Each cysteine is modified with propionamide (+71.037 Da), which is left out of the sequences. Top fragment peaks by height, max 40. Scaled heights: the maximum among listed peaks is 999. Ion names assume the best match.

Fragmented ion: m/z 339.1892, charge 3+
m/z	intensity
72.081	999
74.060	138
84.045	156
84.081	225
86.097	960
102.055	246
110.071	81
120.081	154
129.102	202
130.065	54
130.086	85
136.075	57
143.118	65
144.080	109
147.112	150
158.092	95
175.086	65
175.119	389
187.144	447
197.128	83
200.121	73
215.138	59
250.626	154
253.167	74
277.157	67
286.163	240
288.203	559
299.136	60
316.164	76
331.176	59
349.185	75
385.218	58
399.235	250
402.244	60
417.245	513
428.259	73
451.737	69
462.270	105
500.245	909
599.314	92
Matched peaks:
y(1) 175.119
y(2) 288.203
y(3) 417.245
y(7) 2+ 451.737
b(3) 385.218
b(4) 500.245
b(4) 2+ 250.626
b(5) 599.314
y(1)-NH3 158.092
y(3)-H2O 399.235
y(3)-H2O 2+ 200.121
b(2)-NH3 253.167
immonium V 72.081
immonium E-H2O 84.045
immonium L/I 86.097
immonium E 102.055
Peptide matches: {"LRDDVELR": "very strong, 99%"}
Formula: C42H74N14O15 | Monoisotopic mass: 1014.5458 Da | Precursor error: -0.0 ppm | Share of listed intensity explained: 67% | Source protein: Fumarylacetoacetase (FAH, A5PKH3) | Species: Bos taurus | Neutral mass: 1014.546 Da

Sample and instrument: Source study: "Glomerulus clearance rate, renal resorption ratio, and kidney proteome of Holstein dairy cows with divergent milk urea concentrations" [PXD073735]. Species of origin: Bos taurus. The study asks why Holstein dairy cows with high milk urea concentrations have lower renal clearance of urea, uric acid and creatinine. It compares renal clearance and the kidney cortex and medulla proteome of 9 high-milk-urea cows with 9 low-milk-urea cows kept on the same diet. Experimental condition: strain: German Holstein; material: kidney cortex and medulla; medium: total mixed ration, 15% crude protein. Digested with trypsin. Instrument for these spectra: Q Exactive HF.